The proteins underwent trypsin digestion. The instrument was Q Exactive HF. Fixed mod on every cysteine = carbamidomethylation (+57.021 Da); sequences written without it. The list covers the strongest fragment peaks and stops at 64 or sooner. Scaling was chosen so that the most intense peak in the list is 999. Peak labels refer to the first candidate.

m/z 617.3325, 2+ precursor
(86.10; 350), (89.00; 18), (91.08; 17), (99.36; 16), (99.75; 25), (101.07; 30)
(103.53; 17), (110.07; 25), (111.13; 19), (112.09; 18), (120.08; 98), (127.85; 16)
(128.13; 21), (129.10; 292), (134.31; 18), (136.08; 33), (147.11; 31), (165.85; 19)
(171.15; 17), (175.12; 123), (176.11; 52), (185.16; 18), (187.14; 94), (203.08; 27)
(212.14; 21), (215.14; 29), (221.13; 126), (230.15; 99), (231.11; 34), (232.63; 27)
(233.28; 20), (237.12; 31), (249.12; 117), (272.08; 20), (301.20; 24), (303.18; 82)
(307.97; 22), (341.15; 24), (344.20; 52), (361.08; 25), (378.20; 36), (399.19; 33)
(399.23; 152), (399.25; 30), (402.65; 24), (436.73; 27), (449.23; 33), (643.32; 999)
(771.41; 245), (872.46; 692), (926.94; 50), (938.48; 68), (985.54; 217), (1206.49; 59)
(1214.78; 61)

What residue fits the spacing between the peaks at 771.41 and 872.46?
Gap: 101.05 | Match: threonine (T) | Residue mass: 101.05

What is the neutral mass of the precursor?
A neutral mass of 1232.650 Da follows from (m/z − 1.00728) × 2.

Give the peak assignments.
m/z 175.12: y1
m/z 303.18: y2
m/z 643.32: y5
m/z 771.41: y6
m/z 872.46: y7
m/z 436.73: y7²⁺
m/z 985.54: y8
m/z 249.12: b2
m/z 231.11: b2-H2O
m/z 344.20: b3-H2O
m/z 221.13: a2
m/z 187.14: internal TI-CO
m/z 212.14: internal TK-H2O
m/z 215.14: internal TI
m/z 230.15: internal TK
m/z 341.15: internal PNE
m/z 86.10: immonium L/I
m/z 101.07: immonium Q
m/z 112.09: immonium R-NH3
m/z 120.08: immonium F

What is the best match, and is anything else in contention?
FTITKPNEQR
ID confidence: 99%